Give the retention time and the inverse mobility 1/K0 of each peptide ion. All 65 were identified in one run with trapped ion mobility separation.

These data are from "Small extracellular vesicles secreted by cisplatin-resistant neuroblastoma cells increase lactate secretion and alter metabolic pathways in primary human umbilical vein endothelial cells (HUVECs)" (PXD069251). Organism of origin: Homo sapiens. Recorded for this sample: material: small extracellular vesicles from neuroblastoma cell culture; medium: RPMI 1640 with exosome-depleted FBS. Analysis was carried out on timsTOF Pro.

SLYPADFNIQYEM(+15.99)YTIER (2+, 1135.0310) RT 45.0 min; 1/K0 = 1.227
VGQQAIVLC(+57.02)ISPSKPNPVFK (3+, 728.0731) RT 36.7 min; 1/K0 = 0.969
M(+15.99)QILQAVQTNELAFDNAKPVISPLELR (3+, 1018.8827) RT 48.6 min; 1/K0 = 1.085
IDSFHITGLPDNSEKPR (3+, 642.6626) RT 27.0 min; 1/K0 = 0.907
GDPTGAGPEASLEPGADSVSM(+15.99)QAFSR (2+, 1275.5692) RT 32.7 min; 1/K0 = 1.240
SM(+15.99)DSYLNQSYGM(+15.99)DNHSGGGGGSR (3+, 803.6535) RT 15.5 min; 1/K0 = 0.897
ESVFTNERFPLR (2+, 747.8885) RT 30.4 min; 1/K0 = 1.020
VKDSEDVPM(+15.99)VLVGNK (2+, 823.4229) RT 22.9 min; 1/K0 = 1.080
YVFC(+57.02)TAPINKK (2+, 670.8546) RT 20.3 min; 1/K0 = 0.984
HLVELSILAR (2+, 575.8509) RT 33.3 min; 1/K0 = 0.918
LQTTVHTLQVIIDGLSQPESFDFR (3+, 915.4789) RT 57.1 min; 1/K0 = 0.994
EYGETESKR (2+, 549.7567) RT 8.8 min; 1/K0 = 0.869
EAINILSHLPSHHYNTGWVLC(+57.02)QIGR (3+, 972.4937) RT 41.4 min; 1/K0 = 1.070
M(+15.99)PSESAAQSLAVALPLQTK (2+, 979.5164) RT 39.7 min; 1/K0 = 1.305
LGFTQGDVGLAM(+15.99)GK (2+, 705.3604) RT 29.9 min; 1/K0 = 0.986
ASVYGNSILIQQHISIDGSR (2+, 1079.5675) RT 34.8 min; 1/K0 = 1.233
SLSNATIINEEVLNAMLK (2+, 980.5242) RT 52.0 min; 1/K0 = 1.178
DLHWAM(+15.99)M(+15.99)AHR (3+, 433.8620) RT 13.6 min; 1/K0 = 0.712
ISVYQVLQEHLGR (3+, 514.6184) RT 40.2 min; 1/K0 = 0.798
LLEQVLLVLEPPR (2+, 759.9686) RT 54.9 min; 1/K0 = 1.103
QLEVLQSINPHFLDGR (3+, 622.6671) RT 43.0 min; 1/K0 = 0.898
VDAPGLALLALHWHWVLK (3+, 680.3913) RT 54.6 min; 1/K0 = 0.957
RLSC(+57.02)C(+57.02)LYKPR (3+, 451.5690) RT 11.8 min; 1/K0 = 0.785
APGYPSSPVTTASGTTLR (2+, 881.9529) RT 25.9 min; 1/K0 = 1.093
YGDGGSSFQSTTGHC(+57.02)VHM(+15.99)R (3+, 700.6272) RT 11.2 min; 1/K0 = 0.917
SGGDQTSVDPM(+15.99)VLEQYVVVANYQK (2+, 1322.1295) RT 45.7 min; 1/K0 = 1.325
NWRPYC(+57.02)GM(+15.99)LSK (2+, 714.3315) RT 18.4 min; 1/K0 = 0.964
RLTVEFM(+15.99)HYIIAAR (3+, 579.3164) RT 31.9 min; 1/K0 = 0.886
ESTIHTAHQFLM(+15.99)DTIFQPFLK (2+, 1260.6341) RT 47.3 min; 1/K0 = 1.338
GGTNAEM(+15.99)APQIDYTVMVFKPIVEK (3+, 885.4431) RT 45.0 min; 1/K0 = 1.097
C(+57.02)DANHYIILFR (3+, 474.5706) RT 34.7 min; 1/K0 = 0.802
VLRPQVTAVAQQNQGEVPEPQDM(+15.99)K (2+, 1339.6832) RT 23.7 min; 1/K0 = 1.289
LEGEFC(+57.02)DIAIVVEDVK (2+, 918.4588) RT 51.2 min; 1/K0 = 1.134
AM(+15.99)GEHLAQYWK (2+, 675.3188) RT 19.4 min; 1/K0 = 1.008
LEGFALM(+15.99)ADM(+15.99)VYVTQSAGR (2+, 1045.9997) RT 39.5 min; 1/K0 = 1.187
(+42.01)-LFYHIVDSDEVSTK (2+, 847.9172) RT 41.6 min; 1/K0 = 1.095
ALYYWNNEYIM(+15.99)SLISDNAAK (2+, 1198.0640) RT 51.9 min; 1/K0 = 1.271
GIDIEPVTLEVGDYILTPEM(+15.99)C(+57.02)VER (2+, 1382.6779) RT 56.0 min; 1/K0 = 1.369
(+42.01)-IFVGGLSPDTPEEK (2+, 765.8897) RT 51.2 min; 1/K0 = 1.018
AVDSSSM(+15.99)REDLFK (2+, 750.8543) RT 17.6 min; 1/K0 = 1.019
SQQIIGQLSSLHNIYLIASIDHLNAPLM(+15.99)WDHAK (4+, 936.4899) RT 52.5 min; 1/K0 = 1.069
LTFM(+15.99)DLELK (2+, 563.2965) RT 39.6 min; 1/K0 = 0.901
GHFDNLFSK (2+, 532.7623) RT 23.2 min; 1/K0 = 0.862
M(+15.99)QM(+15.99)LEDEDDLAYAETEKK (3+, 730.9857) RT 23.2 min; 1/K0 = 0.970
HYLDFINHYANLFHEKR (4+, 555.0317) RT 38.4 min; 1/K0 = 0.855
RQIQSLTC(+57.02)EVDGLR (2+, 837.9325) RT 26.1 min; 1/K0 = 1.075
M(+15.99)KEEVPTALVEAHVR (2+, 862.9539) RT 22.6 min; 1/K0 = 1.101
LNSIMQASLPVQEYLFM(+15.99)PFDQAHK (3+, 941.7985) RT 54.3 min; 1/K0 = 0.994
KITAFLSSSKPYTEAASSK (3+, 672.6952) RT 22.5 min; 1/K0 = 0.898
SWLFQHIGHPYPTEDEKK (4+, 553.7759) RT 27.8 min; 1/K0 = 0.829
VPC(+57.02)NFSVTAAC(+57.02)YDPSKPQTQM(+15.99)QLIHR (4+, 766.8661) RT 29.3 min; 1/K0 = 0.976
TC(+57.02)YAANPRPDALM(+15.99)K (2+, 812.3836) RT 15.6 min; 1/K0 = 1.050
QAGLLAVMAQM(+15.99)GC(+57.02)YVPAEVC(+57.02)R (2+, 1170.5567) RT 45.1 min; 1/K0 = 1.258
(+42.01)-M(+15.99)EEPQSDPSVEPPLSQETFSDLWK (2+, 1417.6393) RT 54.2 min; 1/K0 = 1.346
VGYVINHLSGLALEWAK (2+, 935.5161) RT 45.9 min; 1/K0 = 1.186
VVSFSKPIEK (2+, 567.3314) RT 16.1 min; 1/K0 = 0.922
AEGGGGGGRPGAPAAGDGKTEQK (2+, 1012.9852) RT 7.8 min; 1/K0 = 1.118
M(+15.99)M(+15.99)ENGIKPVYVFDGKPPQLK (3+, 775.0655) RT 31.0 min; 1/K0 = 1.030
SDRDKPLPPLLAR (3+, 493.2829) RT 26.1 min; 1/K0 = 0.782
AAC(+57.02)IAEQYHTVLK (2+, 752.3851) RT 22.1 min; 1/K0 = 1.060
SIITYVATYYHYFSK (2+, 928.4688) RT 50.7 min; 1/K0 = 1.184
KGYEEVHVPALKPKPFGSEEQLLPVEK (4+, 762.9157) RT 32.8 min; 1/K0 = 1.028
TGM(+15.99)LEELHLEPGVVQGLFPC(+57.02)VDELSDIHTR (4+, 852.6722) RT 51.7 min; 1/K0 = 1.056
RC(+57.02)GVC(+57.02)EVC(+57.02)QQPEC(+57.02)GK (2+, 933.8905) RT 11.1 min; 1/K0 = 1.078
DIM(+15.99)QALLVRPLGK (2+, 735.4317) RT 34.6 min; 1/K0 = 1.047